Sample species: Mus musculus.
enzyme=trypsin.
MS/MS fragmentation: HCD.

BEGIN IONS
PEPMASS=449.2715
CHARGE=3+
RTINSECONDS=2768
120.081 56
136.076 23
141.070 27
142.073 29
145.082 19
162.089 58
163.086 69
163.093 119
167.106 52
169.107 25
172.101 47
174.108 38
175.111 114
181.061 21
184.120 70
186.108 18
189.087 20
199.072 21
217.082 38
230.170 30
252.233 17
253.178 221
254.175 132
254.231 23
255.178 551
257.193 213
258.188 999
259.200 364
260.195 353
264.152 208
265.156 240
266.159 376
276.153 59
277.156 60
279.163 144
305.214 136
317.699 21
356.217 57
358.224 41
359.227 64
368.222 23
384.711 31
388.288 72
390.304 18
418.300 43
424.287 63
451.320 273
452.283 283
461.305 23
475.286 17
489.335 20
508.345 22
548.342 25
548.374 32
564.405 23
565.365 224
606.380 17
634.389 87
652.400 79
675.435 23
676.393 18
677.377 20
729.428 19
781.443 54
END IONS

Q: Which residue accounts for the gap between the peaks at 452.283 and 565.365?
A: Delta = 113.082; match: leucine or isoleucine (L/I) (residue mass 113.084).

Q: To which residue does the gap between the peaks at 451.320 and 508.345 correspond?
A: Gap 57.025: glycine (G), residue mass 57.021.

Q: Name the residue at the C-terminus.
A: Lysine (K)

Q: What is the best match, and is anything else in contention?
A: (+304.21)-FLESGGK(+304.21), 0.99

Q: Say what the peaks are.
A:
| m/z | ion |
|---|---|
| 120.081 | imm(F) |
| 305.214 | intact tag |
| 317.699 | y4-H2O^2+ |
| 424.287 | a1 |
| 451.320 | y1 |
| 452.283 | b1 |
| 508.345 | y2 |
| 548.342 | y3-NH3 |
| 565.365 | b2 |
| 634.389 | y4-H2O |
| 652.400 | y4 |
| 676.393 | b3-H2O |
| 781.443 | b4 |

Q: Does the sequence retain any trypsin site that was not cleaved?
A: No site was missed.